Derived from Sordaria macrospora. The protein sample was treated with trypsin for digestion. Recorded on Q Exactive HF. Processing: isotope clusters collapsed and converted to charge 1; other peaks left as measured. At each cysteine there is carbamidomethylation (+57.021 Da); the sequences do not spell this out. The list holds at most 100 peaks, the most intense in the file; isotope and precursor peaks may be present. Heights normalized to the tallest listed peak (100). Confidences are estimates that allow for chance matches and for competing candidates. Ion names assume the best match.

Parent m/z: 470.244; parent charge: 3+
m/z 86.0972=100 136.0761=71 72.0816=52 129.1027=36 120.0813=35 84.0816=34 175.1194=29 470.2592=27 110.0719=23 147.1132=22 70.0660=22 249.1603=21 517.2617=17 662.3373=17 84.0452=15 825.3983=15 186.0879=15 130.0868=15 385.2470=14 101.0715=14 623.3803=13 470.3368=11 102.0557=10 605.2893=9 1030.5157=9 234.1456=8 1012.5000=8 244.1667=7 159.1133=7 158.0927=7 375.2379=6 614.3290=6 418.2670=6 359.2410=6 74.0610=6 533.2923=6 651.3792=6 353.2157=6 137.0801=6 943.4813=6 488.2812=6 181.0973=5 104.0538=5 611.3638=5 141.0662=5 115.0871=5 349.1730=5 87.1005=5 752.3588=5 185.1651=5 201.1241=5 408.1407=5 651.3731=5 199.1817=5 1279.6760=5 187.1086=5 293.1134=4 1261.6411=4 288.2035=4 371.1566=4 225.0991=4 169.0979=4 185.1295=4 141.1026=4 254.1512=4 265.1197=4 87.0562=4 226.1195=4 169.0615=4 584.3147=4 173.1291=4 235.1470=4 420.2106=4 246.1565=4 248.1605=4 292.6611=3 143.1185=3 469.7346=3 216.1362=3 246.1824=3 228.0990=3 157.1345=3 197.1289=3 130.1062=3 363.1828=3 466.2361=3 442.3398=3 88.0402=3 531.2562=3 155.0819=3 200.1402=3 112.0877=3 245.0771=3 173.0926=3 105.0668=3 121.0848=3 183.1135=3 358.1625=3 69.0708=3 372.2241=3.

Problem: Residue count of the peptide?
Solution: The peptide is 11 residues long.

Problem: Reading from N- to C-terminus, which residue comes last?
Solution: K, that is, lysine.

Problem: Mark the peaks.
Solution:
ion	m/z
imm. P	70.0660
y1^2	74.0610
imm. E-H2O	84.0452
imm. K-NH3	84.0816
imm. L/I	86.0972
imm. L/I iso1	87.1005
imm. E	102.0557
imm. M	104.0538
imm. H	110.0719
imm. R-NH3	112.0877
imm. F	120.0813
imm. F iso1	121.0848
y1-H2O	129.1027
y1-NH3	130.0868
y1-H2O iso1	130.1062
imm. Y	136.0761
imm. Y iso1	137.0801
y1	147.1132
y3-H2O^2	181.0973
y2	248.1605
y6-NH3^2	371.1566
y4	466.2361
a5	623.3803
b5	651.3731
b7	943.4813
b8-H2O	1012.5000
b8	1030.5157
y10	1261.6411

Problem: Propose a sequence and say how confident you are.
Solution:
  FLRPHYESMTK (very likely)

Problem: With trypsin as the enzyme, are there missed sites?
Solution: Missed sites: 0.

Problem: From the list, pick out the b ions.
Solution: b5, b7 and b8.

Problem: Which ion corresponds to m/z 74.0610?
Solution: m/z 74.0610 corresponds to y1^2, i.e. the last residue (K), charge 2+.